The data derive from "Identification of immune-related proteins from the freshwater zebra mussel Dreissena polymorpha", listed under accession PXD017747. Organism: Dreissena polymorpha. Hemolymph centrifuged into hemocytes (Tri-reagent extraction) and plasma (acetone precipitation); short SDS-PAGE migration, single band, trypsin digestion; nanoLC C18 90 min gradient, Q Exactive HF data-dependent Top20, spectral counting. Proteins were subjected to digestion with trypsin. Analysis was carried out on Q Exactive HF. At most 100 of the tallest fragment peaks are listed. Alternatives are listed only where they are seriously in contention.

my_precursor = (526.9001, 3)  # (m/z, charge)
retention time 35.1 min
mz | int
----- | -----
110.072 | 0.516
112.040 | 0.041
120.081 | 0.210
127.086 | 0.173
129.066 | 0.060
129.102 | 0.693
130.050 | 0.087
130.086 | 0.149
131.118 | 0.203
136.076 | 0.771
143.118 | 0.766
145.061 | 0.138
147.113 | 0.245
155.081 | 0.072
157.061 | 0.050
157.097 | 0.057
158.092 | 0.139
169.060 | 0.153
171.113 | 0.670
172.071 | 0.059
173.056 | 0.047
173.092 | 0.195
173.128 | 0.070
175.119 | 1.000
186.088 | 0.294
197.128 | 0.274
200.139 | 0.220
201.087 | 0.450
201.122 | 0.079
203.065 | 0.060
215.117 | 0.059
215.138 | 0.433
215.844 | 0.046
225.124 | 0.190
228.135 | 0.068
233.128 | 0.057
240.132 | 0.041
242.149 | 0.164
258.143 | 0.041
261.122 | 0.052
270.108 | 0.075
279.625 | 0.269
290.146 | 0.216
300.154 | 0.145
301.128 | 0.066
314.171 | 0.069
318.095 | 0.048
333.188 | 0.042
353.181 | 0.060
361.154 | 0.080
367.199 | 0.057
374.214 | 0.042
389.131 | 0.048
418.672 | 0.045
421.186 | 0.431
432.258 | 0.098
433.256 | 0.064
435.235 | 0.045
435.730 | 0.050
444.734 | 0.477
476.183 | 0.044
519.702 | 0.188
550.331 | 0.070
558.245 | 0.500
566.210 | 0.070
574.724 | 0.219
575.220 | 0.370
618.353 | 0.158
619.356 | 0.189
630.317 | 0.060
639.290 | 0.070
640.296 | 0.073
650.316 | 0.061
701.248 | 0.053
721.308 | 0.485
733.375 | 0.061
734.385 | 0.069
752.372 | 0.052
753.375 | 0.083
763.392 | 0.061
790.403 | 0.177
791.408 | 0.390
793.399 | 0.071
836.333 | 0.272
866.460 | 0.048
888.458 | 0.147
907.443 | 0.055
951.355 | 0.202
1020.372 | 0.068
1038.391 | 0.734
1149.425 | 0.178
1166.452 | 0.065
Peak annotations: 110.07 imm. H, 136.08 imm. Y, 143.12 a2, 158.09 y1-NH3, 171.11 b2, 173.09 AE-CO internal, 175.12 y1, 201.09 AE internal, 203.07 SD internal, 242.15 LQ internal, 279.63 y4^2, 290.15 y2, 300.15 b3, 301.13 YH internal, 314.17 AEL internal, 318.10 SDD internal, 361.15 y5^2, 418.67 y6^2, 421.19 y3, 476.18 y7^2, 519.70 y8^2, 558.25 y4, 574.72 y9-H2O^2, 575.22 y9-NH3^2, 721.31 y5, 836.33 y6, 951.36 y7, 1020.37 y8-H2O, 1038.39 y8, 1149.43 y9-NH3, 1166.45 y9
First choice: VAELQSDDYHMDR
Conf.: high, 99%
Also possible: n/a
PTMs: none
Chemical formula: C65H99N19O25S
Calculated monoisotopic mass: 1577.6780 Da
Precursor mass error: +0.3 ppm
Bonds covered: 11 of 12
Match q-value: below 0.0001
Observed mass: 1577.678 Da